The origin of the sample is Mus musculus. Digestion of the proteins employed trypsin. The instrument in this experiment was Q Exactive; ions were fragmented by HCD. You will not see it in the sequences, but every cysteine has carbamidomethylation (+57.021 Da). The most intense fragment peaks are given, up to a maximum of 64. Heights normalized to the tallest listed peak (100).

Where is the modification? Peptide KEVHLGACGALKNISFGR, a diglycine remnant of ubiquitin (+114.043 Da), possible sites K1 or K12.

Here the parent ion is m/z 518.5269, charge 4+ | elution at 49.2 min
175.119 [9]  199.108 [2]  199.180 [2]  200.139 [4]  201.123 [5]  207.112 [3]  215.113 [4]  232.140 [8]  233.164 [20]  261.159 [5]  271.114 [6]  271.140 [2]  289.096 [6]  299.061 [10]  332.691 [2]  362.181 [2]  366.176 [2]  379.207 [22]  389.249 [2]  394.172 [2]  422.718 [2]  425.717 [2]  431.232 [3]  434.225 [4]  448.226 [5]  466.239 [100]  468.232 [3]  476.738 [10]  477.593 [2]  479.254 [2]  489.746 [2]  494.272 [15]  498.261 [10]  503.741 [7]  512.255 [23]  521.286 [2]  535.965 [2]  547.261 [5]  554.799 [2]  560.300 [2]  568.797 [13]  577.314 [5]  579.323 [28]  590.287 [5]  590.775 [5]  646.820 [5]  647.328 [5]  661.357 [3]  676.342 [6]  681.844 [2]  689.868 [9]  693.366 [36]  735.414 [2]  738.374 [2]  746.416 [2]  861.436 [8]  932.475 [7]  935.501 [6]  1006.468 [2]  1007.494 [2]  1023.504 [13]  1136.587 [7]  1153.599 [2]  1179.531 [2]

The residue carrying it is K12: KEVHLGACGALK[GG]NISFGR. A fit to b4 at 494.272, b10 2+ at 512.255 and b10 at 1023.504 is obtained with K12 and not with K1.

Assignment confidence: very high, 99%
Ions assigned: y1 = 175.12, y2 = 232.14, y3 = 379.21, y4 = 466.24, y5 = 579.32, y6 = 693.37, y7 = 935.50, b4 = 494.27, b6 2+ = 332.69, b7 = 735.41, b8 2+ = 448.23, b9 2+ = 476.74, b10 = 1023.50, b10 2+ = 512.26, b11 = 1136.59, b11 2+ = 568.80, b12 2+ = 689.87, b13 3+ = 498.26, y2-NH3 = 215.11, y3-NH3 = 362.18, y6-NH3 = 676.34, b10-NH3 = 1006.47, b10-NH3 2+ = 503.74, b13-NH3 2+ = 738.37, int IS = 201.12, int GAC = 289.10, int EVH = 366.18